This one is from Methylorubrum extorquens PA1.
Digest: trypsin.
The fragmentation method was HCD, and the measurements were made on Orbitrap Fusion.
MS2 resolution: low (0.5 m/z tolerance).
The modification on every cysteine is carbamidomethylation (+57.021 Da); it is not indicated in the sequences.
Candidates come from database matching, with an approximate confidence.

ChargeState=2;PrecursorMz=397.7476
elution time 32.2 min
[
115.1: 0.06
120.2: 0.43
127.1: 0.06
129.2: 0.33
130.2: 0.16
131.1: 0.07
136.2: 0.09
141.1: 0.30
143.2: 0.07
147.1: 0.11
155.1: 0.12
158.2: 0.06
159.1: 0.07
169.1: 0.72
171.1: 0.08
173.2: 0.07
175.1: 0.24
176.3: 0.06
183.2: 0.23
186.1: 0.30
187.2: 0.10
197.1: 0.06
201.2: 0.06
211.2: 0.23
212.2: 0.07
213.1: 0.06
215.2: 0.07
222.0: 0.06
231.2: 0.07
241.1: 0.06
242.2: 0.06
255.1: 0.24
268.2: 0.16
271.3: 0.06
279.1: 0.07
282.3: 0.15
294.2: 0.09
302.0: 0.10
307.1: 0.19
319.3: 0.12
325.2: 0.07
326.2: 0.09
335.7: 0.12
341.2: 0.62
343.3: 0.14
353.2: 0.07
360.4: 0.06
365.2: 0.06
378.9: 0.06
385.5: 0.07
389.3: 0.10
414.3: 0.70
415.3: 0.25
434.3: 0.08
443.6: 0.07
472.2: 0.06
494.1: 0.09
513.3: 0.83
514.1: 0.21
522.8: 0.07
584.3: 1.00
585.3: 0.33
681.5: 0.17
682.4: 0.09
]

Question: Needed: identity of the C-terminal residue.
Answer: Arginine, symbol R.

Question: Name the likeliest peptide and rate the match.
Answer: LPAVAAPR, 99%

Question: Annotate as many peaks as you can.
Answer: 584.3 -> y(6); 513.3 -> y(5); 414.3 -> y(4); 341.2 -> y(7)^2+; 585.3 -> y(6) 13C; 415.3 -> y(4) 13C; 175.1 -> y(1); 255.1 -> y(2)-NH3; 211.2 -> b(2); 183.2 -> a(2); 514.1 -> y(5) 13C; 681.5 -> y(7); 282.3 -> b(3); 343.3 -> y(3); 682.4 -> y(7) 13C; 326.2 -> y(3)-NH3; 434.3 -> b(5)-H2O; 325.2 -> y(3)-H2O

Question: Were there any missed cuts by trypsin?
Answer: The peptide contains none.

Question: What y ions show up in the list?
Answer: y1, y3, y4, y5, y6 and y7.

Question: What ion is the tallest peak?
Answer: The ion y(6) gives the peak at m/z 584.3; it corresponds to the last 6 residues (AVAAPR), charge 1+.